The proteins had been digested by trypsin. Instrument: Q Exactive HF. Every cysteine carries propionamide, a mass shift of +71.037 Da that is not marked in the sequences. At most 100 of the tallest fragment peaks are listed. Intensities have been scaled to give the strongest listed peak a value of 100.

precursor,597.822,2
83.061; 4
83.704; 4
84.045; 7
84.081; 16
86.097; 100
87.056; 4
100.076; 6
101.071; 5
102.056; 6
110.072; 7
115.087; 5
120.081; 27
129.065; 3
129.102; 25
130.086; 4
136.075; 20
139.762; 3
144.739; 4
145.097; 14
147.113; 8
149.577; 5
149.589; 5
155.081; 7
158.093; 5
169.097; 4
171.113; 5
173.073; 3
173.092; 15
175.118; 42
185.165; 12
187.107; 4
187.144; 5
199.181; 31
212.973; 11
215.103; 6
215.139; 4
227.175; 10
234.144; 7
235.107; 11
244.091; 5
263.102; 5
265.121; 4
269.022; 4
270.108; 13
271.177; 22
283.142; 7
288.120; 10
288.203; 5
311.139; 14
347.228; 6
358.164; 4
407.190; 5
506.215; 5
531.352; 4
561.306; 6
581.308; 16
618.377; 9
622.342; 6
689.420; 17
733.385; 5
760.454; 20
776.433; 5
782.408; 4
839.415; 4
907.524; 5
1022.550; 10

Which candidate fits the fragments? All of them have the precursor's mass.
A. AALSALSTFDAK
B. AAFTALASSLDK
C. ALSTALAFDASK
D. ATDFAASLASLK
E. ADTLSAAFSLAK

D fits best. b and y ions matched: 1 for A, 2 for B, 2 for C, 10 for D and 3 for E.

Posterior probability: 0.99
Peak annotations:
84.081 immonium K-NH3
86.097 immonium L/I
120.081 immonium F
129.102 y1-H2O+
130.086 y1-NH3+
145.097 a2+
147.113 y1+
155.081 b2-H2O+
173.092 b2+
270.108 b3-H2O+
288.120 b3+
347.228 y3+
531.352 y5+
618.377 y6+
689.420 y7+
760.454 y8+
907.524 y9+
1022.550 y10+